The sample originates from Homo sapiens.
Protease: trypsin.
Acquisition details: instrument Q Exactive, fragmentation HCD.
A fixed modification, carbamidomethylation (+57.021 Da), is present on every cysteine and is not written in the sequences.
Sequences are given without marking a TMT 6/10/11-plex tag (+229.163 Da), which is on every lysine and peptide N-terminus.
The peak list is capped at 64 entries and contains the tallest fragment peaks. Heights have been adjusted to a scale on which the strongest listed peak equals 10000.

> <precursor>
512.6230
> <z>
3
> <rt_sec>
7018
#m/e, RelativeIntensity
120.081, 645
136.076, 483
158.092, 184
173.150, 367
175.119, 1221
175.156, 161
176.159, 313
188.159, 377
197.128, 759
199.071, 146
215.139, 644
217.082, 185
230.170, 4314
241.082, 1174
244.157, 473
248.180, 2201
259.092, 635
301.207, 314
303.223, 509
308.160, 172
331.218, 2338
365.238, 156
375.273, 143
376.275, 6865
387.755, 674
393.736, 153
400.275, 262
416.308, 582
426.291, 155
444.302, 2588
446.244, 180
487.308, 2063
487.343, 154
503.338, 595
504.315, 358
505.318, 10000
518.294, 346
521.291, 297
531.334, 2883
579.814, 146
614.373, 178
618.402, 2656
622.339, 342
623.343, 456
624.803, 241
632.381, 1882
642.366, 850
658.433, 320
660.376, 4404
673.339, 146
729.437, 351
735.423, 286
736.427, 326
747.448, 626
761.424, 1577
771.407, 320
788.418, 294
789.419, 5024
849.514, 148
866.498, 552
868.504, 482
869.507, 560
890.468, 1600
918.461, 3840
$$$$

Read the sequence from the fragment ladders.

The precursor at m/z 512.6230, charge 3+, has a neutral mass of 1534.847 Da.

The y ladder begins at 19.018 (water plus a proton) and is read from the C-terminus:
y1 376.275: +357.257 = K(+229.16)
y2 505.318: +129.043 = E
y3 618.402: +113.084 = L/I
y4 747.448: +129.046 = E
Delta mass, final y ion to intact peptide (MH+): 788.41 = an unresolved gap

Start at 1.007 (a proton) and follow the b series from the N-terminus:
b1 331.218: +330.211 = T with the terminal +229.16
b2 444.302: +113.084 = L/I
b3 531.334: +87.032 = S
b4 660.376: +129.042 = E
b5 789.419: +129.043 = E
b6 918.461: +129.042 = E
From the final b ion to the whole peptide (MH+ minus water): 599.38 = an unresolved gap

Peptide match TLSEEEIEK; calc. mass 1534.850 Da. The ladders do not distinguish L from I.

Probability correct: 0.99
Identified fragments: y1 at 376.28, y2 at 505.32, y3 at 618.40, y4 at 747.45, b1 at 331.22, b2 at 444.30, b3 at 531.33, b4 at 660.38, b5 at 789.42, b6 at 918.46, y2-H2O at 487.31, y2-H2O^2 at 244.16, y4-H2O at 729.44, b2-H2O at 426.29, b4-H2O at 642.37, b5-H2O at 771.41, a1 at 303.22, a2 at 416.31, a3 at 503.34, a4 at 632.38, a5 at 761.42, a6 at 890.47, internal-SE-H2O at 199.07, internal-SE at 217.08, internal-EE-H2O at 241.08, internal-EE at 259.09, intact tag at 230.17